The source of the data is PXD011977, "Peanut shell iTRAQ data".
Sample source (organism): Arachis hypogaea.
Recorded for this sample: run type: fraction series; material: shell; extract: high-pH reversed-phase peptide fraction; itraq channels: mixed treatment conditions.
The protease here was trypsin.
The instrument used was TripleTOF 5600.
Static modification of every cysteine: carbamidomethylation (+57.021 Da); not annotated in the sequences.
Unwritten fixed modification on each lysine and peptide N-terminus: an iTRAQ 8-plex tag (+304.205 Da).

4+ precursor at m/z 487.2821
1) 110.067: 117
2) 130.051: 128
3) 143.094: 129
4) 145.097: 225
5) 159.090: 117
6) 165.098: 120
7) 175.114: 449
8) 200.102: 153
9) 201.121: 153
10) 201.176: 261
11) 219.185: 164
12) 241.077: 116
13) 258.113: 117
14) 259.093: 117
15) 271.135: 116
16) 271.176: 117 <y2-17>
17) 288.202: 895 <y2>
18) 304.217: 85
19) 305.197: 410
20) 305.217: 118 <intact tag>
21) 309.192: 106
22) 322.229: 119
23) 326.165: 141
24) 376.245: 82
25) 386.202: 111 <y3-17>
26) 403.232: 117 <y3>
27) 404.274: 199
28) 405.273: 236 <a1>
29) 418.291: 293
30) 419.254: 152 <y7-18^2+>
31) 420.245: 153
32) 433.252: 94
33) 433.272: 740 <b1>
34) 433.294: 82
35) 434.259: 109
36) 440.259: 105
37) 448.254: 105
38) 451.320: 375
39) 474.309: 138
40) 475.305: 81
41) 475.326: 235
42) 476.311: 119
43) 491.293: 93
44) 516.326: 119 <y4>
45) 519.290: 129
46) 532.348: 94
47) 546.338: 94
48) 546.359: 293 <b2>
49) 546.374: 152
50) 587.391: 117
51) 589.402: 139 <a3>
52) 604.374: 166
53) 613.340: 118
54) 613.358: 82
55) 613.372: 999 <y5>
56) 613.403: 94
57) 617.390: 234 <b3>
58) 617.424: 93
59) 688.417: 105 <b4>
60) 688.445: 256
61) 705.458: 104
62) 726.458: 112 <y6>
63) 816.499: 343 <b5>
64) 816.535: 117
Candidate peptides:
1) QIAAQFQEIPLDLR, 0.99
Theoretical neutral mass: 1945.0940 Da | Matched intensity: 40% | Protein match: Eukaryotic translation initiation factor 3 subunit F (Ahy_A10g049714, A0A444X2Q0) | Protein positions: 159-172 | Protein's organism: Arachis hypogaea | Precursor neutral mass: 1945.099 Da